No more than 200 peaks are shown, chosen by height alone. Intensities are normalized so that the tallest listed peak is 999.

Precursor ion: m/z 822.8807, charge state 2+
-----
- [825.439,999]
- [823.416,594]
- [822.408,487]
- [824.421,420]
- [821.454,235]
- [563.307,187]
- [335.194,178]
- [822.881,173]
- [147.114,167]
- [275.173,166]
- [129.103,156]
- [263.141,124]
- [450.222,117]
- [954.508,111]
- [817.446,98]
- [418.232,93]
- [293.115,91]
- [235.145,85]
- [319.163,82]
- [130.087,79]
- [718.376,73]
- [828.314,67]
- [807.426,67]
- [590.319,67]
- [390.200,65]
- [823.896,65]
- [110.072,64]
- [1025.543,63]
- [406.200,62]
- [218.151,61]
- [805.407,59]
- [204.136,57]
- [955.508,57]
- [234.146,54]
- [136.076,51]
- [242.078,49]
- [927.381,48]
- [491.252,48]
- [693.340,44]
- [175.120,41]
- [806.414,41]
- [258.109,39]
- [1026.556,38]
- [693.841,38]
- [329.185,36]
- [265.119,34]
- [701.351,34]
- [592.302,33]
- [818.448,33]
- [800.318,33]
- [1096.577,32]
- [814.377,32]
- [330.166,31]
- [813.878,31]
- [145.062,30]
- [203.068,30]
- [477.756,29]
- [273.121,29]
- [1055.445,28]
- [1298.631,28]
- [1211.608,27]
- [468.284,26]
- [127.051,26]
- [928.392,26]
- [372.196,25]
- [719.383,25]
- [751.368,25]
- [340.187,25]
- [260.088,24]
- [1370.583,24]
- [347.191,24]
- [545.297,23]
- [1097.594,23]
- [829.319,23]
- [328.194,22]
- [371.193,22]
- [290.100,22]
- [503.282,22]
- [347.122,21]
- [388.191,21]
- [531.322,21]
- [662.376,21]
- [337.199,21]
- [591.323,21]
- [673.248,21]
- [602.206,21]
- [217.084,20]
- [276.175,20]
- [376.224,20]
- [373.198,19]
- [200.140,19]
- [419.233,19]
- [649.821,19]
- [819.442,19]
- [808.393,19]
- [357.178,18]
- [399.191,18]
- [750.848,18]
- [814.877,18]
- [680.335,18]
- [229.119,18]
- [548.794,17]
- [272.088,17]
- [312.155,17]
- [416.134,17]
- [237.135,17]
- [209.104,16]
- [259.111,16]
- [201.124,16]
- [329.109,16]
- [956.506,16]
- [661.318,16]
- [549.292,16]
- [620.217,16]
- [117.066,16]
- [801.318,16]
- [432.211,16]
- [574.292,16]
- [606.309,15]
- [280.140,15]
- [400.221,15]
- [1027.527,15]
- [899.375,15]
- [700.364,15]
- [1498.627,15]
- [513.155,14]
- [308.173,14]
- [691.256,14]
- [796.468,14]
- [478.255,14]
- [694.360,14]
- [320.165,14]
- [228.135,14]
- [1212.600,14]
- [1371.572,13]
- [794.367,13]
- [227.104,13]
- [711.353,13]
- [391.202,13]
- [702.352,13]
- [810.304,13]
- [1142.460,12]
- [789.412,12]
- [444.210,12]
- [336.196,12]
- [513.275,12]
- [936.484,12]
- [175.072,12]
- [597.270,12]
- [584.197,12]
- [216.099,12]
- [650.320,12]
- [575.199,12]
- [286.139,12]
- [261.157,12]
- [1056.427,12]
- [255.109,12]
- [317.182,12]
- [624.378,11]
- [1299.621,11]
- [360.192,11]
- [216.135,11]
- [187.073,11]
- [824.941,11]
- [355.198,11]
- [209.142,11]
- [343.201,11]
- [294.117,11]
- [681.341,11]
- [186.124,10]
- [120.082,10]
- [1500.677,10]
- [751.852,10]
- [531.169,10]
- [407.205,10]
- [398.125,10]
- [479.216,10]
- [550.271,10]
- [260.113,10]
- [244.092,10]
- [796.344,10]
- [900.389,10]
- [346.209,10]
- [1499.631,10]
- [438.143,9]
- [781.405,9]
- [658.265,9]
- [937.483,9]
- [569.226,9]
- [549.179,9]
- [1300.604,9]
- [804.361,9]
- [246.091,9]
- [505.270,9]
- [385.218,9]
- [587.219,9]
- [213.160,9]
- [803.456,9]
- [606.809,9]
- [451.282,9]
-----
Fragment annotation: 147.11 y1, 218.15 y2, 275.17 y3, 390.20 y4, 503.28 y5, 590.32 y6, 718.38 y7, 817.45 y8, 954.51 y9, 477.76 y9(2+), 1025.54 y10, 513.28 y10(2+), 1096.58 y11, 548.79 y11(2+), 1211.61 y12, 606.31 y12(2+), 1298.63 y13, 649.82 y13(2+), 693.34 y14(2+), 750.85 y15(2+), 794.37 y16(2+), 145.06 b2, 260.09 b3, 347.12 b4, 549.18 b6, 620.22 b7, 691.26 b8, 828.31 b9, 927.38 b10, 1055.45 b11, 1370.58 b14, 129.10 y1-H2O, 130.09 y1-NH3, 200.14 y2-H2O, 201.12 y2-NH3, 700.36 y7-H2O, 701.35 y7-NH3, 400.22 y8-H2O(2+), 936.48 y9-H2O, 127.05 b2-H2O, 242.08 b3-H2O, 329.11 b4-H2O, 531.17 b6-H2O, 602.21 b7-H2O, 673.25 b8-H2O, 810.30 b9-H2O, 117.07 a2, 800.32 a9, 813.88 parent-H2O(2+), 822.88 parent(2+), 244.09 internal-DGA, 258.11 internal-DAA, 272.09 internal-SDS-H2O, 280.14 internal-AAH, 286.14 internal-LDG, 290.10 internal-SDS, 308.17 internal-AHV, 329.19 internal-QSL, 357.18 internal-LDGA, 444.21 internal-QSLD, 110.07 Imm-H, 259.11 internal-DAA iso1, 276.18 y3 iso1, 391.20 y4 iso1, 478.26 y9(2+) iso1, 549.29 y11(2+) iso1, 591.32 y6 iso1, 606.81 y12(2+) iso1, 650.32 y13(2+) iso1, 693.84 y14(2+) iso1, 702.35 y7-NH3 iso1, 719.38 y7 iso1, 801.32 a9 iso1, 814.38 parent-H2O(2+) iso1, 814.88 parent-H2O(2+) iso2, 818.45 y8 iso1, 829.32 b9 iso1, 928.39 b10 iso1, 937.48 y9-H2O iso1, 955.51 y9 iso1, 956.51 y9 iso2, 1026.56 y10 iso1
Candidate peptides:
1. GSDSSDAAHVQSLDGAK	high, 99%
Formula: C65H105N21O29
Precursor mass error: +4.9 ppm
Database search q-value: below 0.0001
Order not shown by the fragments: none

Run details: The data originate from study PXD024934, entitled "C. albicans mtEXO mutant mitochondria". Organism of origin: Candida albicans. The sample: material: isolated mitochondria; extract: FASP trypsin digest. Proteins were cut into peptides with trypsin. Peptides were fragmented with HCD and the spectra were recorded on LTQ Orbitrap Elite.